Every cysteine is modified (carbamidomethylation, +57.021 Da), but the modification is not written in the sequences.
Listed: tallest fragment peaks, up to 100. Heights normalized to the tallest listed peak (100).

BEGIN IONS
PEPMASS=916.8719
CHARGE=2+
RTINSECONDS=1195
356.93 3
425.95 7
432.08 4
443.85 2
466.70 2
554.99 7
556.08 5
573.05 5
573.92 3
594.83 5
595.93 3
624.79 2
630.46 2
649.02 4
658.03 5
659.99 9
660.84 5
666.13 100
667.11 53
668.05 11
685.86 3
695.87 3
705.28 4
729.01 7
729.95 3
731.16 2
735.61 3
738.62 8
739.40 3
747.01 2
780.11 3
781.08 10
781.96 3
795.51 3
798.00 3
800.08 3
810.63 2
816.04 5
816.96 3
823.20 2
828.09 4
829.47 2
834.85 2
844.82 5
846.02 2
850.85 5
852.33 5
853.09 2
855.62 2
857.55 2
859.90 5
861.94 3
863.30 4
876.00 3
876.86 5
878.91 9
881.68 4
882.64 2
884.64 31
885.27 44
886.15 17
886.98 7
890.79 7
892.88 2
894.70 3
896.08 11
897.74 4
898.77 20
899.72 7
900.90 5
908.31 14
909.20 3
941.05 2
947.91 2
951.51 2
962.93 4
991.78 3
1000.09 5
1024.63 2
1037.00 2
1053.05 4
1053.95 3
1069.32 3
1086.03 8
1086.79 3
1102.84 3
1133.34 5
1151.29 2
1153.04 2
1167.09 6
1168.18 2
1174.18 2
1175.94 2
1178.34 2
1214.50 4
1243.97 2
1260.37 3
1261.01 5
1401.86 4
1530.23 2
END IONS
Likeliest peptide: [+42.0106]-AENSESSSM[+15.9949]ADPHQER
ID confidence: 0.99
PTMs: acetylation on the N-terminus and oxidation on M9
Elemental formula: C70H109N23O33S
Explained intensity: 38%
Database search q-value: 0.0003
Fragment annotation: 666.13 = y_5, 667.11 = y_5 isotope, 781.08 = y_6, 659.99 = b_6, 738.62 = y_13²⁺, 425.95 = b_4-H2O, 729.01 = b_7-H2O, 554.99 = b_5-H2O, 1167.09 = b_11, 573.05 = b_5, 852.33 = y_7, 816.04 = b_8-H2O, 660.84 = b_6 isotope, 432.08 = y_3, 781.96 = y_6 isotope, 356.93 = b_3, 1260.37 = y_11, 443.85 = b_4, 1168.18 = b_11 isotope

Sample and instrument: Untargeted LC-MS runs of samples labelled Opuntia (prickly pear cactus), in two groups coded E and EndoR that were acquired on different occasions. The digestion used trypsin. Fragment ions were generated by CID. Low-resolution MS/MS; allow 0.5 m/z on fragment masses.